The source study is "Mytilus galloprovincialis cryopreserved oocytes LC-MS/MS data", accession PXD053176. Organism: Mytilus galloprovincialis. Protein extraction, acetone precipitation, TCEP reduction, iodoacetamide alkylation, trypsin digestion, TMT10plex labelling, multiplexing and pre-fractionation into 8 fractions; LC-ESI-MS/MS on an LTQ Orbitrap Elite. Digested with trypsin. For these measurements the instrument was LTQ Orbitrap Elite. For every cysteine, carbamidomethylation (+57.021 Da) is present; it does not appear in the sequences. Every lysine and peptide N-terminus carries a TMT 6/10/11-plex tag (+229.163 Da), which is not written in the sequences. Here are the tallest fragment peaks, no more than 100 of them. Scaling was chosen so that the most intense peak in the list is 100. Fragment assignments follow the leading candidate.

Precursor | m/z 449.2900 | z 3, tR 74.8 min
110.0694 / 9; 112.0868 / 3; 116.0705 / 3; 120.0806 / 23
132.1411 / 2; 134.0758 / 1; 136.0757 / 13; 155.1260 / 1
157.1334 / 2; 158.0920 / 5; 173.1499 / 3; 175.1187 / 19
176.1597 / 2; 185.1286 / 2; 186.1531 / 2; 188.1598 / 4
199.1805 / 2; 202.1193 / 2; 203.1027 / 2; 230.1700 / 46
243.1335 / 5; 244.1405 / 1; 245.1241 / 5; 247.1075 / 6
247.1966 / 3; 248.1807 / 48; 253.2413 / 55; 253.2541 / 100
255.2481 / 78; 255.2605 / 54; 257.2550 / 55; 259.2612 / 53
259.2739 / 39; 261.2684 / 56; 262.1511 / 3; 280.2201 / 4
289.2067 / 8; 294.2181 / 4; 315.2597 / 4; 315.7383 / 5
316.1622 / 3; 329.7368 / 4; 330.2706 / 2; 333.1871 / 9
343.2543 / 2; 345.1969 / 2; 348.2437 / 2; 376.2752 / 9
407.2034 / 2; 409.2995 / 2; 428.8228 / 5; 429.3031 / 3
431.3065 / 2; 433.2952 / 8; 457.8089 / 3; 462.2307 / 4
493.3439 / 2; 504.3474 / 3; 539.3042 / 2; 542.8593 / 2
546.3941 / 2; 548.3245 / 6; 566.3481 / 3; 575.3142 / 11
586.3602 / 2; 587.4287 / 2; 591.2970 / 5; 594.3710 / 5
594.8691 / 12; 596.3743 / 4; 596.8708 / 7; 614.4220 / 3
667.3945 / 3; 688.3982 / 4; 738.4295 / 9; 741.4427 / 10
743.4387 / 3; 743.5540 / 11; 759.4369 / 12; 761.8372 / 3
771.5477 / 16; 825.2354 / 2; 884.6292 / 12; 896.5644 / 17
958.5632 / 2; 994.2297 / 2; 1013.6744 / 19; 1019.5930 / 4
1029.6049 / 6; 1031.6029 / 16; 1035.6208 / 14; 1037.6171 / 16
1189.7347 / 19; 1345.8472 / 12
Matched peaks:
175.1187 y1
262.1511 y2
333.1871 y3
462.2307 y4
575.3142 y5
688.3982 y6
759.4369 y7
587.4287 b1
294.2181 b1++
329.7368 b2++
771.5477 b3
884.6292 b4
1013.6744 b5
542.8593 b6++
158.0920 y1-NH3
244.1405 y2-H2O
245.1241 y2-NH3
316.1622 y3-NH3
743.5540 a3
1345.8472 precursor
112.0868 immonium R-NH3
230.1700 cleaved tag
Hits:
1. KALLEASR [90%]
Modifications: only the fixed ones; Formula: C54[13C]8H110N14[15N]2O16; Share of listed intensity explained: 19%; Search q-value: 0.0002; Precursor neutral mass: 1344.848 Da